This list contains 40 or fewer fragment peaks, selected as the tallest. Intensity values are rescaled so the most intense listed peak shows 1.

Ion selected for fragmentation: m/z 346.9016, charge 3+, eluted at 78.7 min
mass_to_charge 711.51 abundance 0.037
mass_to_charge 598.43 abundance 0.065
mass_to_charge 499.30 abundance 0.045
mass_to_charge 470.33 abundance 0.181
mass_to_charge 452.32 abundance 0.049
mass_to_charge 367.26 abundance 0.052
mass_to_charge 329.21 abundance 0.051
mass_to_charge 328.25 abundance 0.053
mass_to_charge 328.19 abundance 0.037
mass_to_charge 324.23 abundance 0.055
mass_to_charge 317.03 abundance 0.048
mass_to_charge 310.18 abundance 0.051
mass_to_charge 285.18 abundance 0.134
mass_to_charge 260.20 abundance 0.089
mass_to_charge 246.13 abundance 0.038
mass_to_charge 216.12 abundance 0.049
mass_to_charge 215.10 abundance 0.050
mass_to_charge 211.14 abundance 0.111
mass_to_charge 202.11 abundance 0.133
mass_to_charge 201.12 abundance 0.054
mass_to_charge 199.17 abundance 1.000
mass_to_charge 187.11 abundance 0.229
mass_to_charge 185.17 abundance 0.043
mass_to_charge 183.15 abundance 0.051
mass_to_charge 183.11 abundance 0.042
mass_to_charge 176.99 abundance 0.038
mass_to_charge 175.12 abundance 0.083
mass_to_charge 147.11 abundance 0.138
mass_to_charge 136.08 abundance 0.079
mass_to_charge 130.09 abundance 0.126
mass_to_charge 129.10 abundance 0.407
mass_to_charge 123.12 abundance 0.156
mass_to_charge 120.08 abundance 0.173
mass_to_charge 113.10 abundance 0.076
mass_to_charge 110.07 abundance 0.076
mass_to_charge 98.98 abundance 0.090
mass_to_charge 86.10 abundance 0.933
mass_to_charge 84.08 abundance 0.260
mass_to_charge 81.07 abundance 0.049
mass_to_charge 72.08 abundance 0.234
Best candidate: LDVIKPLLK (prob. 99%)
Molecular formula: C50H91N11O12; Calculated monoisotopic mass: 1037.6849 Da; Intensity explained: 50%; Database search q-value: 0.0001; Source protein: Importin subunit alpha (G4LY37); Residues: 201-209; Order not shown by the fragments: L1-V3, P6-L7
Matched peaks:
  72.08 immonium V
  84.08 immonium K-NH3
  86.10 immonium L/I
  129.10 y1-H2O
  130.09 y1-NH3
  147.11 y1
  201.12 a2
  260.20 y2
  285.18 b5^2
  310.18 b3-H2O
  324.23 internal PLL
  328.19 b3
  452.32 y4-H2O
  470.33 y4
  598.43 y5
  711.51 y6

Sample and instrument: The biological source of the sample is Schistosoma mansoni. Sample conditions: material: male posterior third (back end); time: adult, 45 days after mouse infection; sex: male. Digestion was done with trypsin.